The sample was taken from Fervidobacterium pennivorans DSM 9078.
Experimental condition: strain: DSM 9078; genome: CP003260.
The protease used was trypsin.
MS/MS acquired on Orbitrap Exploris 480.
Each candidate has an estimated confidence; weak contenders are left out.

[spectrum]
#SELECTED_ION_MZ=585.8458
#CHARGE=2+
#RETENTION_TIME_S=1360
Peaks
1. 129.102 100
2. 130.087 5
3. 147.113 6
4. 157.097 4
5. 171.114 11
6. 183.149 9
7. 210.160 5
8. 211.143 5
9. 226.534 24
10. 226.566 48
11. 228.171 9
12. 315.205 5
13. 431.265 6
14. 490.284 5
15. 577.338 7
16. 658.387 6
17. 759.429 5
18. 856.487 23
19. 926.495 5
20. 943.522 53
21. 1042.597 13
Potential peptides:
  KVSPTNLNGIK [confident]
PTMs: none
Molecular formula: C51H91N15O16
Share of listed intensity explained: 74%
Cleavages seen: 7 of 10
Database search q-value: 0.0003
Protein match: DUF3798 domain-containing protein (Ferpe_1690, H9UE05)
Protein positions: 319-329
Measured neutral mass: 1169.677 Da
Assignments: 129.102 y1-H2O; 130.087 y1-NH3; 147.113 y1; 171.114 int(GI); 210.160 b2-H2O; 211.143 b2-NH3; 228.171 b2; 315.205 b3; 431.265 y4; 577.338 p-NH3++; 658.387 y6; 759.429 y7; 856.487 y8; 926.495 y9-NH3; 943.522 y9; 1042.597 y10